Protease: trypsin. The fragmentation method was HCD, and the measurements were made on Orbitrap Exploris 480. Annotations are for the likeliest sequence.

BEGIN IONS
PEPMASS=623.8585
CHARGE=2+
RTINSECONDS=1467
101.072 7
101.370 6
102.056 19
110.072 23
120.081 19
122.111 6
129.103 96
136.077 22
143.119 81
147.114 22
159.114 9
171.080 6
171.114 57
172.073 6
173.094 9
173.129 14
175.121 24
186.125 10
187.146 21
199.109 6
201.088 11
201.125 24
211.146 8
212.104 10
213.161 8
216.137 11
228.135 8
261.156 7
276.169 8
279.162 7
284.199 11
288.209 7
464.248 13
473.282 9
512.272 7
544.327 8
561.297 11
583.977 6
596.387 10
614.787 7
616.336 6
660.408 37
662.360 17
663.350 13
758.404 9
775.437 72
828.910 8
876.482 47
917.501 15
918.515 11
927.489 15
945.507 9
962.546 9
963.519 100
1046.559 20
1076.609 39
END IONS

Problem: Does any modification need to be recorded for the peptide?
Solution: Yes, modified as follows: deamidation on N6.

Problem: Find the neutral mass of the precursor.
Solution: The calculation (m/z − 1.00728) × 2 returns 1245.702 Da.

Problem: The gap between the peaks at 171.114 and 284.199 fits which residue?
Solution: The interval measures 113.085 and matches leucine or isoleucine (L/I), residue mass 113.084.

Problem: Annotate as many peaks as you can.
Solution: 175.121 y1 | 276.169 y2 | 660.408 y6 | 775.437 y7 | 876.482 y8 | 963.519 y9 | 1076.609 y10 | 171.114 b2 | 284.199 b3 | 758.404 y7-NH3 | 945.507 y9-H2O | 143.119 a2 | 173.129 internal IS-CO | 201.125 internal IS | 213.161 internal VI

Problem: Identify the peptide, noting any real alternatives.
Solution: AVISTN(deam)GTLITR [99%]

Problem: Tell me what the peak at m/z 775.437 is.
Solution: The m/z 775.437 peak is y7, meaning the last 7 residues (NGTLITR), charge 1+.

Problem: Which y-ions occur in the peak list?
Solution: y1, y2, y6, y7, y8, y9 and y10.

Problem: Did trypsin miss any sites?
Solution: There are none.

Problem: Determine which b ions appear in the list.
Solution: b2 and b3.